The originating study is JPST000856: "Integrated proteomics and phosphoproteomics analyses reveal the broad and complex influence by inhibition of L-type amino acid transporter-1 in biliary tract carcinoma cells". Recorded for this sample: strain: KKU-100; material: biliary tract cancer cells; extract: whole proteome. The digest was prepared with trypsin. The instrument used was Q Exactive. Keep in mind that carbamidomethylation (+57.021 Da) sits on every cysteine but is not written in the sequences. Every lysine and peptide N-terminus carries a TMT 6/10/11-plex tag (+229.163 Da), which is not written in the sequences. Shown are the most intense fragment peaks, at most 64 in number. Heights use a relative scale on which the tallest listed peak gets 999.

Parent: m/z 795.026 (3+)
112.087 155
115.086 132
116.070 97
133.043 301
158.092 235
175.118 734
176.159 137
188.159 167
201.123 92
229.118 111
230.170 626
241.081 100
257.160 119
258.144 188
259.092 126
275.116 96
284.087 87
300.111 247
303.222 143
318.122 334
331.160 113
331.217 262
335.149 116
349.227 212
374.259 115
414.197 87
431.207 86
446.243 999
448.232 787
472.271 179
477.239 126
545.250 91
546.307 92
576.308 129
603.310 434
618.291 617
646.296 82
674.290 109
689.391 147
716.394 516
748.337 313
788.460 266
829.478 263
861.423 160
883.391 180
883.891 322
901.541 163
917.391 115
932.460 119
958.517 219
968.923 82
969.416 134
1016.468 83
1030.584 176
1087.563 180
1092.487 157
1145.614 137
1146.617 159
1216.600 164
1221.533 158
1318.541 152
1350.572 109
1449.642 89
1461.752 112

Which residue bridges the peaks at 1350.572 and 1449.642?
For a gap of 99.070, the match is valine (V), with residue mass 99.068.

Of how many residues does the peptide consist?
The peptide has 18 residues.

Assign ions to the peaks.
- y1 +R, 175.118
- y2 +C, 335.149
- y3 +L, 448.232
- y6 +GQD, 748.337
- y7 +L, 861.423
- y8 +A, 932.460
- y9 +C, 1092.487
- y10 +E, 1221.533
- y11 +E, 1350.572
- y12 +V, 1449.642
- y14^2 +CR, 883.391
- y16^2 +GD, 969.416
- b1 +T, 331.217
- b2 +N[Deamidated], 446.243
- b4 +GD, 618.291
- b9^2, 646.296
- y1-17, 158.092
- y2-17, 318.122
- y3-17, 431.207
- y4-18, 545.250
- y5-17, 674.290
- b6-17, 917.391
- b7-17, 1016.468
- a1, 303.222
- internal VE-28, 201.123
- internal VE, 229.118
- internal EE-18, 241.081
- internal EE, 259.092
- internal LGQD, 414.197
- imm. R-17, 112.087
- imm. C(cam), 133.043
- tag ion, 230.170
- y14^2 isotope, 883.891

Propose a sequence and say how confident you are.
TN[Deamidated]GDCRVEECALGQDLCR (confidence 0.99)

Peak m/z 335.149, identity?
The peak at m/z 335.149 is assigned to y2, which represents the last 2 residues (CR), charge 1+.

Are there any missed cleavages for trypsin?
1 left uncut: after R6.

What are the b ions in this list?
b1, b2, b4 and b9.